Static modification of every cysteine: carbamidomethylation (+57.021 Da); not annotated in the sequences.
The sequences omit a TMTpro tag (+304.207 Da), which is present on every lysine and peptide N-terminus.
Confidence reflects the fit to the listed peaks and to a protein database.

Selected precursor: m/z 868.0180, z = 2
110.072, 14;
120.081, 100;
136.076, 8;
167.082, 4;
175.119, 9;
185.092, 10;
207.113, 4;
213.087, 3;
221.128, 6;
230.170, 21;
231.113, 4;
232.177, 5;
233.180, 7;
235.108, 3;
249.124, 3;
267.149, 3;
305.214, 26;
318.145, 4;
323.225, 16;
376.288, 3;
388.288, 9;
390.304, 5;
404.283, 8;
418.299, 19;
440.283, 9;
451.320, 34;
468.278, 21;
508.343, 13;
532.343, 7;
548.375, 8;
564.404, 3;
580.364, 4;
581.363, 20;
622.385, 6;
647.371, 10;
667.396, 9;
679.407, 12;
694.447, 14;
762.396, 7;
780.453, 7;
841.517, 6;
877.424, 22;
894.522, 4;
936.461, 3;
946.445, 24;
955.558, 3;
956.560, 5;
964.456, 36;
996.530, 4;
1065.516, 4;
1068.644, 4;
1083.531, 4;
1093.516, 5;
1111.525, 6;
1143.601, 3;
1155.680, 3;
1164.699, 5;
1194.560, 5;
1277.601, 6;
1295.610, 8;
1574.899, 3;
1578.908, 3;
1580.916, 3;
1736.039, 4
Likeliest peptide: YLLFNLSEK (very high)
Calculated monoisotopic mass: 1734.0213 Da
Share of listed intensity explained: 41%
Bond coverage: 8 of 8
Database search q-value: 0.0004
Fragment annotation:
110.072, 14 (?);
120.081, 100 (imm(F));
136.076, 8 (imm(Y));
167.082, 4 (?);
175.119, 9 (?);
185.092, 10 (?);
207.113, 4 (?);
213.087, 3 (?);
221.128, 6 (?);
230.170, 21 (?);
231.113, 4 (?);
232.177, 5 (?);
233.180, 7 (?);
235.108, 3 (?);
249.124, 3 (?);
267.149, 3 (?);
305.214, 26 (intact tag);
318.145, 4 (?);
323.225, 16 (?);
376.288, 3 (?);
388.288, 9 (?);
390.304, 5 (?);
404.283, 8 (?);
418.299, 19 (?);
440.283, 9 (a1);
451.320, 34 (y1);
468.278, 21 (b1);
508.343, 13 (?);
532.343, 7 (?);
548.375, 8 (?);
564.404, 3 (?);
580.364, 4 (y2);
581.363, 20 (b2);
622.385, 6 (?);
647.371, 10 (?);
667.396, 9 (y3);
679.407, 12 (?);
694.447, 14 (b3);
762.396, 7 (?);
780.453, 7 (?);
841.517, 6 (b4);
877.424, 22 (?);
894.522, 4 (y5);
936.461, 3 (?);
946.445, 24 (?);
955.558, 3 (b5);
956.560, 5 (?);
964.456, 36 (?);
996.530, 4 (?);
1065.516, 4 (?);
1068.644, 4 (b6);
1083.531, 4 (?);
1093.516, 5 (?);
1111.525, 6 (?);
1143.601, 3 (?);
1155.680, 3 (b7);
1164.699, 5 (?);
1194.560, 5 (?);
1277.601, 6 (?);
1295.610, 8 (?);
1574.899, 3 (?);
1578.908, 3 (?);
1580.916, 3 (?);
1736.039, 4 (?)

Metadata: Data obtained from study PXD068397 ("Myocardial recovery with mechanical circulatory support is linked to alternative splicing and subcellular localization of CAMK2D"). The sample derives from Homo sapiens. Proteolysis: trypsin. Acquired on Q Exactive HF-X. Where isotope peaks gave a fragment's charge, it was converted to its singly charged m/z.